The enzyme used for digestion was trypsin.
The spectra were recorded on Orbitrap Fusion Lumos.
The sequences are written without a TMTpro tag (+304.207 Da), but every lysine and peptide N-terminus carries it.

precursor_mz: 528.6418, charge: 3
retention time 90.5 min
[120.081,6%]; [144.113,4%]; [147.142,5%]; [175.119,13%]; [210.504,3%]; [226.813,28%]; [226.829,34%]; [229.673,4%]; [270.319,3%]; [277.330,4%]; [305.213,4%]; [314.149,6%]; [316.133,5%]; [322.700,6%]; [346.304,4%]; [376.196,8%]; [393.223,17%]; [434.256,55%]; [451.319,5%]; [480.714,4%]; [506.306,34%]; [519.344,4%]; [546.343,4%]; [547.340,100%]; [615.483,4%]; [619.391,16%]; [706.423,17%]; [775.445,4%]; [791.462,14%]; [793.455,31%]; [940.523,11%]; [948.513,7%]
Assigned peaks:
175.119 y1 +R
393.223 y3 +FA
506.306 y4 +I
619.391 y5 +L
706.423 y6 +S
793.455 y7 +S
940.523 y8 +F
434.256 b1 +E
547.340 b2 +L
791.462 b4 +PF
376.196 y3-NH3
775.445 y7-H2O
519.344 a2
120.081 immonium F
305.213 intact tag
Proposed sequence: ELPFSSLIFAR
Chance of being right: 0.99
Modified residues: only the fixed ones | Elemental formula: C69[13C]7H119N15[15N]2O19 | Calculated mass: 1582.9044 Da | Error: -0.5 ppm | Intensity explained: 72% | Cleavages seen: 9 of 10 | Observed mass: 1582.904 Da